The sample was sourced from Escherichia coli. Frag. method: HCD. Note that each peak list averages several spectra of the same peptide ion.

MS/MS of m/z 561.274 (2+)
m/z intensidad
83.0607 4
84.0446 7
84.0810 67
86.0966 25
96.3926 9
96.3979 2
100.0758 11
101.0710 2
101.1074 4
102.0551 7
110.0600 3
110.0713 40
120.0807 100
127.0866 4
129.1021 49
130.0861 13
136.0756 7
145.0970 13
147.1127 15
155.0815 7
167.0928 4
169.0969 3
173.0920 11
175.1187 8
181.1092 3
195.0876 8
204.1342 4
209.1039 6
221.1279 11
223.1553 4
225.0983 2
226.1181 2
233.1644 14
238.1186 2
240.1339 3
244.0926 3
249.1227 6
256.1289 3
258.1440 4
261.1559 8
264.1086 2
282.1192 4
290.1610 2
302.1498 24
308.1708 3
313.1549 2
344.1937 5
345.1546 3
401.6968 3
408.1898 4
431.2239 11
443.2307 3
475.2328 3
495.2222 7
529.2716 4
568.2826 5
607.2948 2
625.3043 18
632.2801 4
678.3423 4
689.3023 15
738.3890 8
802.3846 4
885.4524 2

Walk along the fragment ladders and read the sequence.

The 2+ precursor ion, m/z 561.274, has neutral mass 1120.533 Da.

y series, read from the C-terminus, beginning at water plus a proton (19.018):
y1 147.1127: +128.0949 = K
y2 204.1342: +57.0215 = G
y3 261.1559: +57.0217 = G
y4 408.1898: +147.0339 = M(+15.99)
y5 495.2222: +87.0324 = S
y6 632.2801: +137.0579 = H
y7 689.3023: +57.0222 = G
y8 802.3846: +113.0823 = L/I
Delta mass, final y ion to intact peptide (MH+): 319.16 = possibly R + Y (order not shown)

Result: [319.16 Da]LGHSM[+15.9949]GGK, incomplete where a mass is shown. Leu and Ile weigh the same, so both are written L.

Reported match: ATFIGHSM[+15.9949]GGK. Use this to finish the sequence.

319.16: ATF, 319.153 by calculation
The peptide's calculated mass is 1120.534 Da.

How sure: 99%
Peak labels: imm(F) 120.0807 | imm(K-NH3) 84.0810 | y1-H2O 129.1021 | imm(H) 110.0713 | imm(L/I) 86.0966 | b3-H2O 302.1498 | y7-CH4SO 625.3043 | y7 689.3023 | y1 147.1127 | y1-NH3 130.0861 | a2 145.0970 | y5-CH4SO 431.2239 | b2 173.0920 | int TF-CO 221.1279 | int GH 195.0876 | y8-CH4SO 738.3890 | y3 261.1559 | y5 495.2222 | b2-H2O 155.0815 | int TF 249.1227 | y4-CH4SO 344.1937 | y6-CH4SO 568.2826 | y8 802.3846 | int GHS 282.1192 | y6 632.2801 | y2 204.1342 | int GH-CO 167.0928 | imm(K) 101.1074 | precursor-CH4SO 2+ 529.2716 | y4 408.1898 | y9 2+ 475.2328 | y8 2+ 401.6968 | y7 2+ 345.1546 | int IGH 308.1708 | y9-CH4SO 2+ 443.2307 | int HS 225.0983 | y7-CH4SO 2+ 313.1549 | y9-CH4SO 885.4524 | int GHS-H2O 264.1086